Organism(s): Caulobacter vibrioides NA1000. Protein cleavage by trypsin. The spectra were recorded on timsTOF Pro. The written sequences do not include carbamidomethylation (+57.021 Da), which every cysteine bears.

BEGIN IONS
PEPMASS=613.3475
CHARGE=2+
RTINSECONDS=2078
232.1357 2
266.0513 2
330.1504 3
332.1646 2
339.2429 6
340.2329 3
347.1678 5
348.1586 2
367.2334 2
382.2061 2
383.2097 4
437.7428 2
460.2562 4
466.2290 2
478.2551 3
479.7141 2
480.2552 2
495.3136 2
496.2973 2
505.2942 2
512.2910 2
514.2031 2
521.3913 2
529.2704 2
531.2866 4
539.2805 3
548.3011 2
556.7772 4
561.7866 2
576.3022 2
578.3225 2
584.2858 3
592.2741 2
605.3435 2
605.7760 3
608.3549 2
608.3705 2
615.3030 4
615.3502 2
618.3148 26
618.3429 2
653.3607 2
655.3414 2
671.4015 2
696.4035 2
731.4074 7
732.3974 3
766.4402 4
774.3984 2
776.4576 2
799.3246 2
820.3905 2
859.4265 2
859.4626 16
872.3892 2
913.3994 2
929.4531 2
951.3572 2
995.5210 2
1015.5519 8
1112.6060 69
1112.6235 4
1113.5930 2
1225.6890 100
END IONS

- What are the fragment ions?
  y3 347.1678, b4 367.2334, int(PGVQ) 382.2061, y4 460.2562, y5 531.2866, y11-NH3++ 548.3011, b6 608.3705, y6 618.3148, y7 731.4074, b8 766.4402, y8 859.4626, y10 1015.5519, y11 1112.6060, precursor 1225.6890

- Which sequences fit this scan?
  1) IPGVQISAIN[Deamidated]GR, 98%

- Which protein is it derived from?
  TonB-dependent receptor (CCNA_00573, A0A0H3C423), residues 126 to 137.

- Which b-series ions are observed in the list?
  b4, b6 and b8.

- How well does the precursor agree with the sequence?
  Using the theoretical m/z of 613.3486, one obtains an error of -1.8 ppm.